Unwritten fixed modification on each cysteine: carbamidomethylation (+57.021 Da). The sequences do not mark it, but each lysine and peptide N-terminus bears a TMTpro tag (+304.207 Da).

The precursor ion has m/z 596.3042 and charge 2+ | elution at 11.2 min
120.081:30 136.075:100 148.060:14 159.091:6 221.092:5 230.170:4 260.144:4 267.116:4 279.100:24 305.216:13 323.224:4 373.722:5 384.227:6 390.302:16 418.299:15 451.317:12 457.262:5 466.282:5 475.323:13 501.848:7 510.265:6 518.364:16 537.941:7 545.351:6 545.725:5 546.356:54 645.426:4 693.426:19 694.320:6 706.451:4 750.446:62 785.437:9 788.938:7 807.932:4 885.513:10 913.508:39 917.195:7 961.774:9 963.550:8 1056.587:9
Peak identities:
y(1) 148.060
y(2) 279.100
b(1) 418.299
b(2) 475.323
b(3) 546.356
b(4) 693.426
b(5) 750.446
b(6) 913.508
a(1) 390.302
a(3) 518.364
a(6) 885.513
internal GY 221.092
immonium F 120.081
immonium Y 136.075
cleaved tag 305.216
Putative IDs:
1) IGAFGYME (99%)
Elemental formula: C49[13C]7H83N9[15N]2O15S; Precursor mass error: -2.3 ppm; Explained intensity: 74%; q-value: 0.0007; Protein: Transforming protein RhoA (RHOA, P61586); Residues: 151-158; Taxon: Homo sapiens; Neutral mass: 1190.594 Da; Order not shown by the fragments: none

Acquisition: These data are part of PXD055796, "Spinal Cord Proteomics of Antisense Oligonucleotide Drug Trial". The sample is from Homo sapiens. Enzyme used for proteolysis: trypsin. Instrument: Orbitrap Astral; fragmentation: HCD.